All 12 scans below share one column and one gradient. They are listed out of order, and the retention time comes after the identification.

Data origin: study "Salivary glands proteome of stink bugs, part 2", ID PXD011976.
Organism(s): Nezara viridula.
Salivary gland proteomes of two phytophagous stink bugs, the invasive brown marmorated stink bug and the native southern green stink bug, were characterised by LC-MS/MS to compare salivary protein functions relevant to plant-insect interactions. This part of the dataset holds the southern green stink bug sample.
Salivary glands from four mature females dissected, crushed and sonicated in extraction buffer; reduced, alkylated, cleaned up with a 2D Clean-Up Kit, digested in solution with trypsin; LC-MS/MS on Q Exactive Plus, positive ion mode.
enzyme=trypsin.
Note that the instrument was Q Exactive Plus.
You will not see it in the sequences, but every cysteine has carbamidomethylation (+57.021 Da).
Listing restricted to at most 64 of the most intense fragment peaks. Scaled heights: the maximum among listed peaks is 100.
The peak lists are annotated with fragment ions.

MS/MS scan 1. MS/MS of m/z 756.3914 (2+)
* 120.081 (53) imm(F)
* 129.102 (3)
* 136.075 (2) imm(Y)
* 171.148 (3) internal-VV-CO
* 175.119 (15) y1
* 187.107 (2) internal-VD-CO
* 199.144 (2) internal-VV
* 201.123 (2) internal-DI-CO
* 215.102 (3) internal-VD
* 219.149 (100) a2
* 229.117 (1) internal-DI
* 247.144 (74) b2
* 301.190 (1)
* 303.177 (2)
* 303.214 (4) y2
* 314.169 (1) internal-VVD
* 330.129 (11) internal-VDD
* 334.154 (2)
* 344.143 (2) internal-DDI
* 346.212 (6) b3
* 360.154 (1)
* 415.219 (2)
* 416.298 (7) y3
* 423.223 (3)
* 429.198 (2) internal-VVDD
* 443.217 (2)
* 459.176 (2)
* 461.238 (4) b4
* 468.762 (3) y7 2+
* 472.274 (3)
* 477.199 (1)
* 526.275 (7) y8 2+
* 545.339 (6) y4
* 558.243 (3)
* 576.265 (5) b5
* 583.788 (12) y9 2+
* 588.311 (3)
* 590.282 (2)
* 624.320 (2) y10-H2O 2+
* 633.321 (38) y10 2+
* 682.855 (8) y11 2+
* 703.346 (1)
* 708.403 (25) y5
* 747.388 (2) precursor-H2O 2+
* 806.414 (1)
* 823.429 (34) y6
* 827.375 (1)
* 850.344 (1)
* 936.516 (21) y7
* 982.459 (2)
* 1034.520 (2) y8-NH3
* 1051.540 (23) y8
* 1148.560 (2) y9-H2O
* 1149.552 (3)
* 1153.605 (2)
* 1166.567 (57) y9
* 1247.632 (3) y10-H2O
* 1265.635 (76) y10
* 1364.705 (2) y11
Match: FVVDDIDYELKR
Match probability: 99%
Could also be: none
RT (min): 36.6

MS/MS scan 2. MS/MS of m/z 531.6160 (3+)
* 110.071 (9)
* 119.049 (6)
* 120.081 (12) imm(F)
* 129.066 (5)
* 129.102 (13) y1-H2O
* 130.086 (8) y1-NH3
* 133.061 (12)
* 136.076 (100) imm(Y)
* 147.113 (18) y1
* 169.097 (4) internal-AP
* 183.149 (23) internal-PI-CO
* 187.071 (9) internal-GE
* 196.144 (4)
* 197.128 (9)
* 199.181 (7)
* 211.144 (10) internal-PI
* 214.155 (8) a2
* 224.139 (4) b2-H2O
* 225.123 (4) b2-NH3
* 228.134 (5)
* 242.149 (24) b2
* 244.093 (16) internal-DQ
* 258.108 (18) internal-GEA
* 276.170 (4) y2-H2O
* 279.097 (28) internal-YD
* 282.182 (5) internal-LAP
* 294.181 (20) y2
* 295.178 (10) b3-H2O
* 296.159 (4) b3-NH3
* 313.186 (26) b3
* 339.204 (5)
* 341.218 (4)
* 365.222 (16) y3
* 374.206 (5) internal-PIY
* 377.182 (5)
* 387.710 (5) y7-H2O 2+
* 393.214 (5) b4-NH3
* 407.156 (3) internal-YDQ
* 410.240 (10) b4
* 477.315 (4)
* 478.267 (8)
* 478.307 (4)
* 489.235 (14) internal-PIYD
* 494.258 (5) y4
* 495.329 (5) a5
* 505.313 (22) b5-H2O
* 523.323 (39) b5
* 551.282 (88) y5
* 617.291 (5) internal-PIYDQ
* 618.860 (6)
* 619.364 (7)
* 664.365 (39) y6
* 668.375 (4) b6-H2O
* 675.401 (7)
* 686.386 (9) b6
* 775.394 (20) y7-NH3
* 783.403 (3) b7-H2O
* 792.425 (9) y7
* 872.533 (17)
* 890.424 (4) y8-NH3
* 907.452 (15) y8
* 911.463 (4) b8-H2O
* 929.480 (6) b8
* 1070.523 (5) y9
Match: QLAPIYDQLGEAFK
Match probability: 99%
Could also be: none
RT (min): 46.9

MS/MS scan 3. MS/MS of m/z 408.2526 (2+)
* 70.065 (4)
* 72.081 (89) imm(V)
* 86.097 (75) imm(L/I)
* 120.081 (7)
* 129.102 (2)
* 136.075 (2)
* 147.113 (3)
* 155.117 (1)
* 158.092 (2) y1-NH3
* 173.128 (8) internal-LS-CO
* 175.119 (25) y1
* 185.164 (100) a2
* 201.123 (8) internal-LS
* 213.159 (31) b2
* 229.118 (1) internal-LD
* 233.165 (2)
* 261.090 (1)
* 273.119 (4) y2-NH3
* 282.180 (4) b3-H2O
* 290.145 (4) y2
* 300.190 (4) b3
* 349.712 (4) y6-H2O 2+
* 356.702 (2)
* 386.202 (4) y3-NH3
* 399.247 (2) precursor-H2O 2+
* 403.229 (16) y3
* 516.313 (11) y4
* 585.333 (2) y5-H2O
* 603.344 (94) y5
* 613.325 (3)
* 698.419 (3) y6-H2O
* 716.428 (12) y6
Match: VLSILDR
Match probability: 99%
Could also be: none
RT (min): 30.2

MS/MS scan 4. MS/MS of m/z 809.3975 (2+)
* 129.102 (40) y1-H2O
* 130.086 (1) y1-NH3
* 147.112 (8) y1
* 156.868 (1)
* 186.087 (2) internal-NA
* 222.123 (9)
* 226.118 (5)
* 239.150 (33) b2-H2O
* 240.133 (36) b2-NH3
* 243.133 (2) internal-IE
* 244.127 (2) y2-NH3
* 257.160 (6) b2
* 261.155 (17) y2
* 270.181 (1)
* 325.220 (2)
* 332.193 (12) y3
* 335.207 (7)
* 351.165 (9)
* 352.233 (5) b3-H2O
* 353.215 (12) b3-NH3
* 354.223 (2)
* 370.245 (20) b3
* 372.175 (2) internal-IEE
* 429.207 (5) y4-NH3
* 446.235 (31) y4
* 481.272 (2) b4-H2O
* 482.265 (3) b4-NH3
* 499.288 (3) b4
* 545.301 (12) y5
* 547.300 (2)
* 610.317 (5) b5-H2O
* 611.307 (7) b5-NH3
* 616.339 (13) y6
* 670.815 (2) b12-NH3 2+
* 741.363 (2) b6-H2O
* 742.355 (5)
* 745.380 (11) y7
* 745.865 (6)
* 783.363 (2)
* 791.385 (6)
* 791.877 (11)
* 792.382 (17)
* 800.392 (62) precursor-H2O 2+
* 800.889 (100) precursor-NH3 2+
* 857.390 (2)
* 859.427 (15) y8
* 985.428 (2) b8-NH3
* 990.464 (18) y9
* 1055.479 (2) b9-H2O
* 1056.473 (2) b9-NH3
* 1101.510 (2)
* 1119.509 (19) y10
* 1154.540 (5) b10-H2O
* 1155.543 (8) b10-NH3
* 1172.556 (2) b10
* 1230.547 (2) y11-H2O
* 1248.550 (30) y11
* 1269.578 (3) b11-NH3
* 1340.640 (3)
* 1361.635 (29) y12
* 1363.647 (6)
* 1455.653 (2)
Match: QKIEEMNEAVNANK
Match probability: 99%
Could also be: none
RT (min): 17.3

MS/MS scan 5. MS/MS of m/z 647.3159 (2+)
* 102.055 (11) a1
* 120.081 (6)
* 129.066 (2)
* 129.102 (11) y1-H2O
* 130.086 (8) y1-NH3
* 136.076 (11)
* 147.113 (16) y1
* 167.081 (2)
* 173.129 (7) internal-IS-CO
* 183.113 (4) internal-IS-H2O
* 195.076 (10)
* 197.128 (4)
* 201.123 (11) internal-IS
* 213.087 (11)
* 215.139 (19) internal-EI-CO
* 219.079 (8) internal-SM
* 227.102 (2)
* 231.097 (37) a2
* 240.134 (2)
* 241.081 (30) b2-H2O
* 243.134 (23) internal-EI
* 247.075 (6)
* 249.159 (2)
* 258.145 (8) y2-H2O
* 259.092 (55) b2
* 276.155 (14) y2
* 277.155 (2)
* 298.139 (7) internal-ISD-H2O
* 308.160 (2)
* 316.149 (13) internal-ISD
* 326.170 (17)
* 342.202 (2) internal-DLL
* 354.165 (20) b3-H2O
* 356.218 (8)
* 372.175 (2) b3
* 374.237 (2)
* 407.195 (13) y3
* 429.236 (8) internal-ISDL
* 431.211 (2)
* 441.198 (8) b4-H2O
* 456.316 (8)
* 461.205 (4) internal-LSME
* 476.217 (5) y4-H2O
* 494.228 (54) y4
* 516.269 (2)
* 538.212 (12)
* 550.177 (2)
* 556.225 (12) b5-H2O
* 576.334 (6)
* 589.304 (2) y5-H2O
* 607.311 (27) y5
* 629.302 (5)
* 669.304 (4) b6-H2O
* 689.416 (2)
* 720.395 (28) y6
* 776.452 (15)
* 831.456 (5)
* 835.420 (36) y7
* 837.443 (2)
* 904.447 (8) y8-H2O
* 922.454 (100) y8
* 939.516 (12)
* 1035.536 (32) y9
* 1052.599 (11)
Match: EEISDLLSMEK
Match probability: 99%
Could also be: none
RT (min): 40.3

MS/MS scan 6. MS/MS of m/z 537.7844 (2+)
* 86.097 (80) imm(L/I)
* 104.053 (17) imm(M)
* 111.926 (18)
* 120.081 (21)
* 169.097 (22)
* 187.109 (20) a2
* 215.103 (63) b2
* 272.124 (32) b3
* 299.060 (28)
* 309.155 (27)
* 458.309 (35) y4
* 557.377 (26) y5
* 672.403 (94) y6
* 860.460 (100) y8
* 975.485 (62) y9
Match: VDGMDVLAVR
Match probability: 99%
Could also be: none
RT (min): 33.8

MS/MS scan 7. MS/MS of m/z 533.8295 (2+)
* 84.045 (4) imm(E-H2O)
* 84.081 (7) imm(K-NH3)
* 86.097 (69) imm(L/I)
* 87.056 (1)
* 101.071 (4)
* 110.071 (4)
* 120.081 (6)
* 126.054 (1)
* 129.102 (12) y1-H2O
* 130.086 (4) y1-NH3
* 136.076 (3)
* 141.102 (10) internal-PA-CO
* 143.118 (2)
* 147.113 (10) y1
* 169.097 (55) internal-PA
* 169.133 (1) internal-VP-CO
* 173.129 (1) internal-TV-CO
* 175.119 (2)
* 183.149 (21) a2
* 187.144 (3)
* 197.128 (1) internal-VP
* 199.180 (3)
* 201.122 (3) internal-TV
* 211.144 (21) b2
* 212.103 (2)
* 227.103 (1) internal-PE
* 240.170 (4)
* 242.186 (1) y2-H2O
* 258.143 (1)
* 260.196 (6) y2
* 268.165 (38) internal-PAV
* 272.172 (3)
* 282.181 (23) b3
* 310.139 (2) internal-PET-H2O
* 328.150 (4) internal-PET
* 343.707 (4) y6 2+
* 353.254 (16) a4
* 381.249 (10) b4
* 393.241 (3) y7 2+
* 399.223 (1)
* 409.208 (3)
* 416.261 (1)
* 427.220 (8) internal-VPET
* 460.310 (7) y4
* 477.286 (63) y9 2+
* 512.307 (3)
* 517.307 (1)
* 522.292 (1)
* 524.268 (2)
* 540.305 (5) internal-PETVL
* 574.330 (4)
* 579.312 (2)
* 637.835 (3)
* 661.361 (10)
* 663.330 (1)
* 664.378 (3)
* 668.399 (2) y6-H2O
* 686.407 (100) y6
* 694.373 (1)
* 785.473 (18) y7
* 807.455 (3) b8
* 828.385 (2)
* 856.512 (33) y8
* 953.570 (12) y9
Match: LPAVPETVLK
Match probability: 99%
Could also be: none
RT (min): 33.1

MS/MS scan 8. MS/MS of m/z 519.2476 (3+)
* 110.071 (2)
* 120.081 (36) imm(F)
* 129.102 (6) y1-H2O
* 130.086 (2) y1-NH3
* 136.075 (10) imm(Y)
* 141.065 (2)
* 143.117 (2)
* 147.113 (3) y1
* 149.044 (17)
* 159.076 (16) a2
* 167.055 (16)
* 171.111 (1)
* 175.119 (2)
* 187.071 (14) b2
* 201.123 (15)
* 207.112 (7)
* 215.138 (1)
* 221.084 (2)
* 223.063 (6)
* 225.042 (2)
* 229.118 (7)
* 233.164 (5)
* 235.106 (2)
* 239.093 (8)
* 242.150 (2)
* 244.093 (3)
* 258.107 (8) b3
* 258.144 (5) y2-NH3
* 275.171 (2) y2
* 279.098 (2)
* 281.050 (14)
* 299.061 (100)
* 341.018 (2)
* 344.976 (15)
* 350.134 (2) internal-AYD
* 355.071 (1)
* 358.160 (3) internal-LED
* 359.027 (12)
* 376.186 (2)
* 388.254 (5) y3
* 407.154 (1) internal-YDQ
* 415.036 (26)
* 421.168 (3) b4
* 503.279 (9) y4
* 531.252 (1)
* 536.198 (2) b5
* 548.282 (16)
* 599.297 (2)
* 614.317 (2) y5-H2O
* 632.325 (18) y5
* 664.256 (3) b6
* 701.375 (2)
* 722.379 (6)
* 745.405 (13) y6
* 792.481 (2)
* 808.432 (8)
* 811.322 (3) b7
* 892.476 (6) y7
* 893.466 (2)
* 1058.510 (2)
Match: DAAYDQFLEDLQK
Match probability: 99%
Could also be: none
RT (min): 47.2

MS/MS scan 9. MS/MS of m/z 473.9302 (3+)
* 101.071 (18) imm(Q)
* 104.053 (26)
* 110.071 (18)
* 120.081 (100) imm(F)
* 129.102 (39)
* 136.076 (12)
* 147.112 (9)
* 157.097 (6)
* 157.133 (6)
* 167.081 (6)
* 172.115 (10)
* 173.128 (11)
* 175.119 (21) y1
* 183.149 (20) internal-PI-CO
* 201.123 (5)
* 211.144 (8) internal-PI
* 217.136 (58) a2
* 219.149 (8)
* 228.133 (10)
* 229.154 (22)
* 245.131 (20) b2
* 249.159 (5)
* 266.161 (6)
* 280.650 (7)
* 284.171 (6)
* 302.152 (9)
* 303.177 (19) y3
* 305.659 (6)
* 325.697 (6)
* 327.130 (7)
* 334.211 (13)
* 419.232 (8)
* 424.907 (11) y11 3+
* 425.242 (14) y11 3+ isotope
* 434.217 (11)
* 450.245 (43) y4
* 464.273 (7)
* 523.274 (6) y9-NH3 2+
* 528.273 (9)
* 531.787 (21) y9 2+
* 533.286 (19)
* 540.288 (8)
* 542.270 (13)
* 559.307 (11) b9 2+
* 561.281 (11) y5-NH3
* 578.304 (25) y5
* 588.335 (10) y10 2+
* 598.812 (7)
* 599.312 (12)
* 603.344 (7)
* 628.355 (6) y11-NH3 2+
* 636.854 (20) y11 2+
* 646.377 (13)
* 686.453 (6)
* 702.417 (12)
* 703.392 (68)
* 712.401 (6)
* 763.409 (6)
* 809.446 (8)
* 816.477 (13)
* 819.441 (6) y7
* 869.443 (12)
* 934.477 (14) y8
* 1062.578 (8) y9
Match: FPIKDQLQFGAR
Match probability: 99%
Could also be: none
RT (min): 32.5

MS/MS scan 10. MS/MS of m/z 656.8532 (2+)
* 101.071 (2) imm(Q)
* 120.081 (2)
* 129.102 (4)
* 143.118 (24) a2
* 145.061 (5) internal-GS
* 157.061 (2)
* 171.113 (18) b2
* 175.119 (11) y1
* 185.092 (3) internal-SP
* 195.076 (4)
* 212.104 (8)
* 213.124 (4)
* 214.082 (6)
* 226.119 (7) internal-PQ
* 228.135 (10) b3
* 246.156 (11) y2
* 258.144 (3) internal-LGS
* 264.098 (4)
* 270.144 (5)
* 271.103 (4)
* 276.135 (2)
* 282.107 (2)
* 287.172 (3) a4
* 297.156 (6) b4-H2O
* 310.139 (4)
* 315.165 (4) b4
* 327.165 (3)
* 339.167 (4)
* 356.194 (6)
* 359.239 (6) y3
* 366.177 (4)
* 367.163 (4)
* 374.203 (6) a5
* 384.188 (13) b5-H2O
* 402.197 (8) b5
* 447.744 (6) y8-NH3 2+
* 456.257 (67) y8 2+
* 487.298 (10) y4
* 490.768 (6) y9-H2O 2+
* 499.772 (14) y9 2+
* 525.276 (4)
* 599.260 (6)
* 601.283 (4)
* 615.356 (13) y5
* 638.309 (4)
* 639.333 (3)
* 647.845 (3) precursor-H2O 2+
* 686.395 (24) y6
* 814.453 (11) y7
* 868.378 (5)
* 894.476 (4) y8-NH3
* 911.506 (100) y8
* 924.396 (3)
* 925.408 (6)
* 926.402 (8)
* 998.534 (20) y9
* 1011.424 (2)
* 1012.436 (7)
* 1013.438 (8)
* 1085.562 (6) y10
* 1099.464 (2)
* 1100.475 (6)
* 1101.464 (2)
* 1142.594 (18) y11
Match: GLGSSPQAQQIAR
Match probability: 99%
Could also be: none
RT (min): 18.4

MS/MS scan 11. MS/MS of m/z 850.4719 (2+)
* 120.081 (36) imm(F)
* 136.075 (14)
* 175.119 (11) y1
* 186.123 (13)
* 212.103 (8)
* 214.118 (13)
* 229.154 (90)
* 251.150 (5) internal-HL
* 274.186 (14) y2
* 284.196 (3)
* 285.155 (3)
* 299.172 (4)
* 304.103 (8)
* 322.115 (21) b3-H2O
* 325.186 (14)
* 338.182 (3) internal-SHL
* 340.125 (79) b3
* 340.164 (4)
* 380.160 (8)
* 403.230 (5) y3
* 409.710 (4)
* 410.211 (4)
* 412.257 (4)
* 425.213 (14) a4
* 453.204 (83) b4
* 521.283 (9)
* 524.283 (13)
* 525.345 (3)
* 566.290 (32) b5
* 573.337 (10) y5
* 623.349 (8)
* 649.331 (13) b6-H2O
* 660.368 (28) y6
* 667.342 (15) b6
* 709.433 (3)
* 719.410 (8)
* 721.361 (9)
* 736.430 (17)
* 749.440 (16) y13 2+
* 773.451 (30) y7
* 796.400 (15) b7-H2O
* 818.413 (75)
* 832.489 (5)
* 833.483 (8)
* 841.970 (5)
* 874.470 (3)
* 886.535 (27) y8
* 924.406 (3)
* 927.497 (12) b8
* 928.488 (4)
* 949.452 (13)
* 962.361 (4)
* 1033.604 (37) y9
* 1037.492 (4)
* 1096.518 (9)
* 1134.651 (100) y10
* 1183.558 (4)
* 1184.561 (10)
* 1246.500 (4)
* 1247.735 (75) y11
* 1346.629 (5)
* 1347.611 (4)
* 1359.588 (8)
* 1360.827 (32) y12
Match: DSHLITFLLSGIEVR
Match probability: 99%
Could also be: none
RT (min): 61.0

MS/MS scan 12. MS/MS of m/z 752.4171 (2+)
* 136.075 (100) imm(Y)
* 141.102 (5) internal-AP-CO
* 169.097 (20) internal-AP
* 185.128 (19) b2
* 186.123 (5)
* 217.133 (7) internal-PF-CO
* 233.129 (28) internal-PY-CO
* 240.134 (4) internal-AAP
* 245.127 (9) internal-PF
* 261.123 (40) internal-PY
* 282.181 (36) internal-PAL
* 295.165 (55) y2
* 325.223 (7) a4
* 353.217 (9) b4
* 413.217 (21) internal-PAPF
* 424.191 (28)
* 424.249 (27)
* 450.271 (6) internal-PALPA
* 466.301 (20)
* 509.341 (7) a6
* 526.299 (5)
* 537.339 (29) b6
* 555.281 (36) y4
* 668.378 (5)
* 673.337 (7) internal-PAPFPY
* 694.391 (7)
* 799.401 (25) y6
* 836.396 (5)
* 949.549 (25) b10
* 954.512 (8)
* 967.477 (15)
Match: LAAPALPAPFPYYI
Match probability: 99%
Could also be: none
RT (min): 62.8